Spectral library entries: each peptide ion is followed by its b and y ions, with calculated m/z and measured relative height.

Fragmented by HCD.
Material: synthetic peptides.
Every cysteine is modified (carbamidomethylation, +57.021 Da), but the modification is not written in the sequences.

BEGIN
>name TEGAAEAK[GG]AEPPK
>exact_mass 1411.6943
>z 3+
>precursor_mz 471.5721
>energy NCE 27
#mass/charge;Int.;annotation
147.113;4;y1
231.098;40;b2
244.166;14;y2
288.119;6;b3
341.218;100;y3
359.156;4;b4
392.222;8;y6^2+
427.740;10;y7^2+
430.193;4;b5
436.709;1;b8^2+
470.261;9;y4
492.261;4;y8^2+
527.780;14;y9^2+
541.298;29;y5
559.236;4;b6
563.299;10;y10^2+
591.809;40;y11^2+
630.273;3;b7
656.331;8;y12^2+
783.436;10;y6
854.473;13;y7
983.516;5;y8
1054.553;3;y9
END

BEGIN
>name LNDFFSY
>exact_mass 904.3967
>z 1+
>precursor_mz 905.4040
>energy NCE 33
#mass/charge;Int.;annotation
182.081;3;y1
228.134;23;b2
269.113;11;y2
343.161;100;b3
416.182;3;y3
490.230;14;b4
563.250;1;y4
637.298;2;b5
724.330;2;b6
END

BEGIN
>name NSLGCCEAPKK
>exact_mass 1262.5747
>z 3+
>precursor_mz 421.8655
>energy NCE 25
#mass/charge;Int.;annotation
147.113;13;y1
202.082;15;b2
222.152;2;y4^2+
275.208;3;y2
315.166;5;b3
366.689;9;y6^2+
372.188;1;b4
372.261;19;y3
443.298;13;y4
446.704;18;y7^2+
475.215;100;y8^2+
531.757;45;y9^2+
532.218;2;b5
572.340;7;y5
575.273;22;y10^2+
732.371;17;y6
892.402;2;y7
949.423;13;y8
989.382;2;b9
END

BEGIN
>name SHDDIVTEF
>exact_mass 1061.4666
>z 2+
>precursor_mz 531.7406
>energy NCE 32
#mass/charge;Int.;annotation
166.086;100;y1
225.098;12;b2
295.129;4;y2
340.125;7;b3
384.680;3;b7^2+
396.177;2;y3
455.152;36;b4
568.236;58;b5
667.305;31;b6
768.352;11;b7
897.395;7;b8
END

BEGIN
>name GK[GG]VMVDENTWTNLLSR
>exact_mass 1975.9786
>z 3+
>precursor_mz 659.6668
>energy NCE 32
#mass/charge;Int.;annotation
175.119;11;y1
262.151;18;y2
300.167;14;b2
352.208;3;y6^2+
375.235;22;y3
399.235;16;b3
488.319;14;y4
530.276;14;b4
544.756;2;b9^2+
602.362;41;y5
629.344;14;b5
674.828;4;y11^2+
703.410;100;y6
744.371;8;b6
873.413;11;b7
889.489;44;y7
960.486;3;y15^2+
987.456;7;b8
990.537;11;y8
1088.504;13;b9
1104.580;6;y9
1348.649;5;y11
END

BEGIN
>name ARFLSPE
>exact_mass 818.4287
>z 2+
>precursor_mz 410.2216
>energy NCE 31
#mass/charge;Int.;annotation
148.060;5;y1
228.146;12;b2
245.113;100;y2
332.145;6;y3
375.214;12;b3
488.298;19;b4
575.330;81;b5
END

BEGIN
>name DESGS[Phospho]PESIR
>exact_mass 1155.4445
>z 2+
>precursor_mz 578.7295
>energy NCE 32
#mass/charge;Int.;annotation
175.119;22;y1
245.077;73;b2
288.203;9;y2
301.169;17;y5^2+
332.109;7;b3
375.235;31;y3
456.695;3;y8^2+
504.278;13;y4
601.330;100;y5
768.329;4;y6
825.350;11;y7
912.382;35;y8
END

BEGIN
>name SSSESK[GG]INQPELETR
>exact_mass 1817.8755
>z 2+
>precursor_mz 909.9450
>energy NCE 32
#mass/charge;Int.;annotation
175.071;3;b2
175.119;6;y1
276.167;23;y2
391.146;5;b4
405.209;11;y3
518.293;15;y4
720.316;10;b6
744.389;100;y6
833.400;7;b7
872.447;27;y7
986.490;88;y8
1075.501;5;b9
1099.574;55;y9
1341.712;11;y10
1428.744;10;y11
END

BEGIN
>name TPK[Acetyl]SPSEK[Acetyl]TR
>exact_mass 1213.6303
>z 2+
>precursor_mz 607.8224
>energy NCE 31
#mass/charge;Int.;annotation
175.119;3;y1
199.108;8;b2
276.167;2;y2
369.213;20;b3
380.203;10;y6^2+
423.719;1;y7^2+
446.272;5;y3
456.245;20;b4
508.772;7;y8^2+
557.299;88;y9^2+
575.315;2;y4
662.347;5;y5
759.400;100;y6
846.432;86;y7
1016.537;31;y8
1113.590;2;y9
END

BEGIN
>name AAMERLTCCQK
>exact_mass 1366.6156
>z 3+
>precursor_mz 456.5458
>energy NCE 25
#mass/charge;Int.;annotation
143.081;10;b2
147.113;2;y1
483.236;3;y7^2+
547.758;19;y8^2+
595.233;2;y4
613.278;100;y9^2+
648.797;36;y10^2+
END

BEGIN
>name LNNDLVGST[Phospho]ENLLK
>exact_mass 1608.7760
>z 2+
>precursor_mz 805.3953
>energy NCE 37
#mass/charge;Int.;annotation
147.113;88;y1
228.134;97;b2
260.197;45;y2
342.177;15;b3
373.281;26;y3
457.204;100;b4
487.324;51;y4
616.366;45;y5
941.434;45;y8
1040.502;33;y9
END

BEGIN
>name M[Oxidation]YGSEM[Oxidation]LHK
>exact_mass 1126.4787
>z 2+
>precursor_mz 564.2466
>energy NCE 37
#mass/charge;Int.;annotation
147.113;34;y1
284.172;88;y2
311.106;38;b2
368.127;16;b3
380.687;4;y6^2+
397.256;23;y3
409.197;4;y7^2+
490.729;8;y8^2+
544.291;17;y4
584.202;3;b5
673.334;9;y5
760.366;18;y6
817.387;100;y7
844.322;5;b7
980.451;20;y8
END